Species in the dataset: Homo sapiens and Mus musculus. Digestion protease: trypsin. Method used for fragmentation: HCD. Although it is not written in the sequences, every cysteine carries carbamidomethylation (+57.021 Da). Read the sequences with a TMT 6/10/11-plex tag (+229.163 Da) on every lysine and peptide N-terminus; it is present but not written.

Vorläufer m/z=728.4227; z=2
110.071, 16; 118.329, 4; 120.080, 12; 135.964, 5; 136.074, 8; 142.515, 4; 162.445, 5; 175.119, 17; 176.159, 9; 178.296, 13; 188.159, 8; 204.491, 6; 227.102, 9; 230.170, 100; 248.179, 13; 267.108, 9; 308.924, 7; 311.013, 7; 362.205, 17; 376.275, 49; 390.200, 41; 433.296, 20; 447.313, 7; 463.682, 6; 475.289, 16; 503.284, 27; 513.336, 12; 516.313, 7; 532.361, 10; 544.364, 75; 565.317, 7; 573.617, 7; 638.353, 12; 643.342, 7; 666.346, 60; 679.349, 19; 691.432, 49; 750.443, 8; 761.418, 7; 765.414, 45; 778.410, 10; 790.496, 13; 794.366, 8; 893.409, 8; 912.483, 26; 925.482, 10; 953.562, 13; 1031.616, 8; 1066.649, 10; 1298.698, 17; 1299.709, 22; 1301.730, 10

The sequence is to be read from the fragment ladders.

Precursor m/z 728.4227 at 2+ works out to 1454.831 Da neutral mass.

The y ions, taken from the C-terminus, build up from water plus a proton (19.018):
y1 376.275: +357.257 = K(+229.16)
y2 447.313: +71.038 = A
y3 544.364: +97.051 = P
y4 691.432: +147.068 = F
y5 790.496: +99.064 = V
y6 953.562: +163.066 = Y
y7 1066.649: +113.087 = L/I
Intact peptide (MH+) less the final y ion: 389.19 = C(+57.02) with the terminal +229.16

The b series is read from the N-terminus and starts from a proton (1.007):
b1 390.200: +389.193 = C(+57.02) with the terminal +229.16
b2 503.284: +113.084 = L/I
b3 666.346: +163.062 = Y
b4 765.414: +99.068 = V
b5 912.483: +147.069 = F
Subtract the last b ion from the whole peptide (MH+, less water): 525.34 = an unread stretch

Calculated mass 1454.836 Da; matched peptide CLYVFPAK. The mass differences alone cannot distinguish L from I.

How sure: 99%
Peak labels:
376.275: y1
447.313: y2
544.364: y3
691.432: y4
790.496: y5
953.562: y6
1066.649: y7
390.200: b1
503.284: b2
666.346: b3
765.414: b4
912.483: b5
362.205: a1
475.289: a2
638.353: a3
120.080: imm. F
136.074: imm. Y
230.170: intact tag